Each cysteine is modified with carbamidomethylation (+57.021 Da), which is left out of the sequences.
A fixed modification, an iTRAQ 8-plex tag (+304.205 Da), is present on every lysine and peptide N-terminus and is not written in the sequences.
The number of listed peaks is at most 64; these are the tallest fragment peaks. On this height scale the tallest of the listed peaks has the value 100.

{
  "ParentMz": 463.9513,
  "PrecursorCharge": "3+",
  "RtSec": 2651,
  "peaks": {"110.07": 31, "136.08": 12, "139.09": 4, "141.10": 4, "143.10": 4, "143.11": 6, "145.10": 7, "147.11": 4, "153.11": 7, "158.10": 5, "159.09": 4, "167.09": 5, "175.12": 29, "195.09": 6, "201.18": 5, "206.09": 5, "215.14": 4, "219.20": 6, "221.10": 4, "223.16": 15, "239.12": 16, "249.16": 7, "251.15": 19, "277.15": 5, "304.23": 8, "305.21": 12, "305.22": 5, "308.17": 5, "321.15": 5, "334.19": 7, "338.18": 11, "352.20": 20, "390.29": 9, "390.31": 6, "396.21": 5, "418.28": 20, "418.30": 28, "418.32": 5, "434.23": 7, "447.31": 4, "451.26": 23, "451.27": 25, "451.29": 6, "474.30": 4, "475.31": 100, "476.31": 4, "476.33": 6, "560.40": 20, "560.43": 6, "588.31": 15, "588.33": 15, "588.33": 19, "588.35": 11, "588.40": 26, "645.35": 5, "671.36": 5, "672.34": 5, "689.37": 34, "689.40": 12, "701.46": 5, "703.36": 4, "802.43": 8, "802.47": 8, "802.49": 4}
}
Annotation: 175.12 is y1; 338.18 is y2; 451.27 is y3; 588.33 is y4; 689.37 is y5; 802.47 is y6; 418.30 is b1; 475.31 is b2; 588.40 is b3; 158.10 is y1-NH3; 434.23 is y3-NH3; 671.36 is y5-H2O; 672.34 is y5-NH3; 390.31 is a1; 560.40 is a3; 221.10 is int(TH-H2O); 223.16 is int(HL-CO); 239.12 is int(TH); 251.15 is int(HL); 277.15 is int(LY); 110.07 is immonium H; 136.08 is immonium Y
Sequence: LGILTHLYR [near certain, 99%]
Monoisotopic mass: 1388.8447 Da | From protein: N-acetyl-D-glucosamine kinase (NAGK, A0ABI7XNZ7) | Location: 221-229 | Order taken from the database: none

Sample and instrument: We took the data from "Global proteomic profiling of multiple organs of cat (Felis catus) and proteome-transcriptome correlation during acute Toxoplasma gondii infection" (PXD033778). The sample material stems from Felis catus. Sample details: time: 7 days post-infection. Cleaved with trypsin. MS used: TripleTOF 5600.